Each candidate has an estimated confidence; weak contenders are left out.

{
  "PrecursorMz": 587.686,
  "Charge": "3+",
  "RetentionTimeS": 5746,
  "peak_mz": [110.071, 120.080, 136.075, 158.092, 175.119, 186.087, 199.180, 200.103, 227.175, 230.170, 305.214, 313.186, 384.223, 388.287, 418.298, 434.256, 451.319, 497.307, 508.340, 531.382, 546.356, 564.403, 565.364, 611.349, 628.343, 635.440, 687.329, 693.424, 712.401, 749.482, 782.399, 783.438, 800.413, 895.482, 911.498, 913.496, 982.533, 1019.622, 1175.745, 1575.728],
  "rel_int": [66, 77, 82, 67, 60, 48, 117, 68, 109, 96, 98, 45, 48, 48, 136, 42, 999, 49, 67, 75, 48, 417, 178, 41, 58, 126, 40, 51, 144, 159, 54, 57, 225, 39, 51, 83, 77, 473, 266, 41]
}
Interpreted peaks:
mz,ion
451.319,y(1)+
564.403,y(2)+
635.440,y(3)+
749.482,y(4)+
227.175,b(2)+
497.307,b(5)+
800.413,b(8)+
913.496,b(9)+
782.399,b(8)-H2O+
895.482,b(9)-H2O+
199.180,a(2)+
158.092,internal-NA-CO
186.087,internal-NA
200.103,internal-AQ
313.186,internal-LAQ
384.223,internal-LAQA
305.214,whole tag
Sequence: ILAQATSDLVNAIK[+304.2071]
Match confidence: 0.99
Modifications: a TMTpro tag on K14 | Calculated mass: 1760.0368 Da | Protein match: Talin-1 (Tln1, P26039) | Position in protein: 828-841 | Residues the ladder does not order: A3-A5, T6-D8

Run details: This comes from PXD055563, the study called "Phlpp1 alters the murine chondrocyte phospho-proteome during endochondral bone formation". The sample was taken from Mus musculus. The sample: material: chondrocytes; extract: total protein (unenriched); fraction: 10. The peptides result from digestion with trypsin. Run on Orbitrap Fusion Lumos.